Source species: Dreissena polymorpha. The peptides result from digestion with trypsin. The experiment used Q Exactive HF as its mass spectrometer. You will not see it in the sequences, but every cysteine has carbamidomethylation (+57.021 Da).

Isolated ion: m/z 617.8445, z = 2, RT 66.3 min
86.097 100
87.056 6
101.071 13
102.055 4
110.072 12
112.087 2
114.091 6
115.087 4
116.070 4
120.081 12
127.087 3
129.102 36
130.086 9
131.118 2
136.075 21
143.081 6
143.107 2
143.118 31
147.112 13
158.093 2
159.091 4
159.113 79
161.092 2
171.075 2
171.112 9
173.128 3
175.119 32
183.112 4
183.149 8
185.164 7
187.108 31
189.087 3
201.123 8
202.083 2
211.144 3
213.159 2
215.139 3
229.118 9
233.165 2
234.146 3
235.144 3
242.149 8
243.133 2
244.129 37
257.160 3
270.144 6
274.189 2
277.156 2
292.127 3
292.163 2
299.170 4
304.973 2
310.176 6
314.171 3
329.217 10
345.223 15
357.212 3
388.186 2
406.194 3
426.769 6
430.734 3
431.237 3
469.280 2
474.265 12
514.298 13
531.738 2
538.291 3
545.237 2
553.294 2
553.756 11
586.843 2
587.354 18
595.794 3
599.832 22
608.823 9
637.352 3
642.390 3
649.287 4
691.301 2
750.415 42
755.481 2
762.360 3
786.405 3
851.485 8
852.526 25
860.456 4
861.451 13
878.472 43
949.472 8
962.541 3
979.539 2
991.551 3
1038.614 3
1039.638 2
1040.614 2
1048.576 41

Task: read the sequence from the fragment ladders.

Neutral precursor mass: 1233.674 Da, from m/z 617.8445 at charge 2+.

y-ion ladder, read starting at the C-terminus, from H2O plus a proton (19.018):
y1 175.119: +156.101 = R
y2 274.189: +99.070 = V
y3 345.223: +71.034 = A
y4 474.265: +129.042 = E
y5 587.354: +113.089 = L/I
y6 750.415: +163.061 = Y
y7 878.472: +128.057 = Q
y8 991.551: +113.079 = L/I
y9 1048.576: +57.025 = G
Between the last y ion and the whole peptide (MH+): 186.11 = possibly S + V

b ions read from the N-terminal end; the starting point is a proton (1.007):
b2 187.108: +186.101 = possibly S + V
b3 244.129: +57.021 = G
b4 357.212: +113.083 = L/I

Partial sequence: {186.101}GLQYLEAVR. I and L are not distinguished.

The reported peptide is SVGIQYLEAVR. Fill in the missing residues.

SV accounts for the 186.101 gap (calc. 186.100).
The peptide's calculated mass is 1233.672 Da.

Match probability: 0.99
Ion assignments:
immonium L/I: 86.097
immonium Q: 101.071
immonium E: 102.055
immonium R-NH3: 112.087
immonium Y: 136.075
internal GI-CO: 143.118
y1-NH3+: 158.093
a2+: 159.113
internal GI: 171.112
y1+: 175.119
b2+: 187.108
internal LE-CO: 215.139
internal IQ: 242.149
internal LE: 243.133
b3+: 244.129
y2-NH3+: 257.160
y2+: 274.189
internal YL: 277.156
internal QY: 292.127
internal GIQ: 299.170
internal LEA: 314.171
a4+: 329.217
y3+: 345.223
b4+: 357.212
internal YLE-H2O: 388.186
internal YLE: 406.194
y7-H2O++: 430.734
y7-H2O++ isotope: 431.237
y4+: 474.265
y5+: 587.354
y6+: 750.415
y7-H2O+: 860.456
y7-NH3+: 861.451
y7+: 878.472
y8+: 991.551
y9+: 1048.576